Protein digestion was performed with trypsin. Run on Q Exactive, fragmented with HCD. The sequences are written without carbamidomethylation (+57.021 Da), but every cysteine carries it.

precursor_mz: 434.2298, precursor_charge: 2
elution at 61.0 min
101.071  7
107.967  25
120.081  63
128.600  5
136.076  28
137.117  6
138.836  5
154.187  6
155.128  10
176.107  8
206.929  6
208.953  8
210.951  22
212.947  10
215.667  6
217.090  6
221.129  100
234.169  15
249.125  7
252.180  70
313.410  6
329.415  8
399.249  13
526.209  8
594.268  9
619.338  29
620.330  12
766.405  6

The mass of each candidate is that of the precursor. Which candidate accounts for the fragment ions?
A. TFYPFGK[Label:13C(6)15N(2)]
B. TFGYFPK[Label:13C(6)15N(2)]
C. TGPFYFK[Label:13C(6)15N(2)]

Option: B; peptide: TFGYFPK[Label:13C(6)15N(2)]. b and y ions that find a matching peak: 4 for A, 6 for B and 2 for C.

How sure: almost certain
Matched peaks: 120.081 (imm. F); 136.076 (imm. Y); 137.117 (y1-H2O); 155.128 (y1); 221.129 (a2); 234.169 (y2-H2O); 249.125 (b2); 252.180 (y2); 399.249 (y3); 619.338 (y5); 766.405 (y6)